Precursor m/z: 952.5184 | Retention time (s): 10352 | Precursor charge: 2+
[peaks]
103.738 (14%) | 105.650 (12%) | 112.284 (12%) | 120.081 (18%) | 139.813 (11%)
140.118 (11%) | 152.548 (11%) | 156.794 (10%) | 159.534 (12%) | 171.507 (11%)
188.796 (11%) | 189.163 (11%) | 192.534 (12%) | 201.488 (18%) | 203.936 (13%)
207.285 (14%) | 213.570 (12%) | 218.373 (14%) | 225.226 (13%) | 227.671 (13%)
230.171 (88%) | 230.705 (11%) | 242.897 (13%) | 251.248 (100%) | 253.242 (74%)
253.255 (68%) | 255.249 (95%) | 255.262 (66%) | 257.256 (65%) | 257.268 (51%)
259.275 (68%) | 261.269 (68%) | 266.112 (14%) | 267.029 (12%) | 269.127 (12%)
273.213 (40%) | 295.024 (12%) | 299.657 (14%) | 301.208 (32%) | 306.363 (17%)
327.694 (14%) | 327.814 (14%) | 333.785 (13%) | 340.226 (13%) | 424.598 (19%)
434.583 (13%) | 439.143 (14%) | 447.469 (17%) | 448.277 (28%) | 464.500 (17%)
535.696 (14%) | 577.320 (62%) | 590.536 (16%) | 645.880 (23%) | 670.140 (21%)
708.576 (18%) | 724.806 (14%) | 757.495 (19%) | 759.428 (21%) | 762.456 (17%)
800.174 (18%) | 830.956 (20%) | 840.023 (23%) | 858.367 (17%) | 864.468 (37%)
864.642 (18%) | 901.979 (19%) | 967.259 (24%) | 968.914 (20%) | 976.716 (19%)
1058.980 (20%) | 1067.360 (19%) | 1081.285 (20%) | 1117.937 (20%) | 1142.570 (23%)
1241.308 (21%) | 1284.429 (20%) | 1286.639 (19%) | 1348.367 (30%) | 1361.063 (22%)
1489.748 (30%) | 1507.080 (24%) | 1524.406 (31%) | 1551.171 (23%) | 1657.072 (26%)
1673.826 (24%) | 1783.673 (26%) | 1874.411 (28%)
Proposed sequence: (tmt)-AFEVTSMFSELGK(tmt)
Confidence: fairly confident
Backbone bonds with an ion: 5 of 12; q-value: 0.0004; Protein match: Endothelin-converting enzyme 1 (MGAL_10B047999, A0A8B6EW32); Organism: Mytilus galloprovincialis; Precursor neutral mass: 1903.022 Da
Peak annotations:
- 120.08: F immonium
- 230.17: whole tag
- 273.21: a1
- 301.21: b1
- 448.28: b2
- 577.32: b3
- 759.43: b5-H2O
- 762.46: y5
- 864.47: b6
- 1142.57: b8

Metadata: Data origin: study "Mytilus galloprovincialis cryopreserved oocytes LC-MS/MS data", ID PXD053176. Species of origin: Mytilus galloprovincialis. Experimental condition: material: oocytes; multiplexed conditions: seawater control, DMSO 1.5 M, ethylene glycol 1.5 M, each cryoprotectant with flash freezing or monitored slow freezing; fraction: 6. Cleaved with trypsin. The spectra were recorded on LTQ Orbitrap Elite.